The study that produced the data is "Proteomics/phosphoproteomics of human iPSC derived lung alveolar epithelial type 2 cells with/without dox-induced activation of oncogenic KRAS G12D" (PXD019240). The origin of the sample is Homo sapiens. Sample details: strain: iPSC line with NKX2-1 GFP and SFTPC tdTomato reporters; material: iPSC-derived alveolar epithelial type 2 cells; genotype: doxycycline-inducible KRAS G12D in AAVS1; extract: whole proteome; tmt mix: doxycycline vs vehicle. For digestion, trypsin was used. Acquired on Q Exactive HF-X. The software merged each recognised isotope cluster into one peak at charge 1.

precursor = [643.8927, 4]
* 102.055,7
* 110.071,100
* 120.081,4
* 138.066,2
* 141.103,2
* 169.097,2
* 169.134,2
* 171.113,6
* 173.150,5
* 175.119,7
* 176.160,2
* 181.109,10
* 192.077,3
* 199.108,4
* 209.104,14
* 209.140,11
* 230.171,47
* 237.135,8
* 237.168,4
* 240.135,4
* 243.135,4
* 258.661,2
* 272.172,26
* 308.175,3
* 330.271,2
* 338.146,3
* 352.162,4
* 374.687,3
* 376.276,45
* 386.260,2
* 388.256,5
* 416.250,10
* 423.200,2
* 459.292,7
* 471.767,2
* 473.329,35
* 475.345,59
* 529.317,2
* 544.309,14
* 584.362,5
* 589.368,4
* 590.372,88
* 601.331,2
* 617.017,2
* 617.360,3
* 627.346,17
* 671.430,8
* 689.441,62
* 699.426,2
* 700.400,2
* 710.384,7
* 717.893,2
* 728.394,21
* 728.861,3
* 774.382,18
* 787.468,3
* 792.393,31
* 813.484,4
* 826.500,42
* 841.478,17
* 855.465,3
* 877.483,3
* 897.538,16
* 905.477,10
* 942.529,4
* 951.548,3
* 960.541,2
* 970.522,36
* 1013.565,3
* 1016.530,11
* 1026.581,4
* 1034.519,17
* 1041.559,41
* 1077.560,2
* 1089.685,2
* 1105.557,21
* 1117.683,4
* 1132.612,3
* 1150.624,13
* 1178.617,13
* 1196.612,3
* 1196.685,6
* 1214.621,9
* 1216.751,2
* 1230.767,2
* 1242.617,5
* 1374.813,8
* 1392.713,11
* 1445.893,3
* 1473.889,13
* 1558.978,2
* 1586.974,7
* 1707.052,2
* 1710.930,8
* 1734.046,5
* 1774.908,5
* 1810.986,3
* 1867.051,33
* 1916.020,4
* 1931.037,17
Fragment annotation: 376.276 y(1); 473.329 y(2); 237.168 y(2)^2; 671.430 y(4); 960.541 b(7); 1374.813 b(9); 1473.889 b(10); 1586.974 b(11); 1734.046 b(12); 240.135 b(3)-H2O; 942.529 b(7)-H2O; 471.767 b(7)-H2O^2; 1445.893 a(10); 1558.978 a(11); 120.081 immonium F; 230.171 whole tag
Sequence: GTVVMK[+229.1629]DGK[+229.1629]VIFPAPTPK[+229.1629]
Probability: 85%
Molecular formula: C111[13C]12H205N24[15N]3O29S; Precursor error: -0.5 ppm; Explained intensity: 16%; Cleavages seen: 8 of 17; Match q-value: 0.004; Species: Homo sapiens; Measured neutral mass: 2571.542 Da; Residues whose order the peaks leave open: G1-D7, G8-K9, P13-A14, P15-T16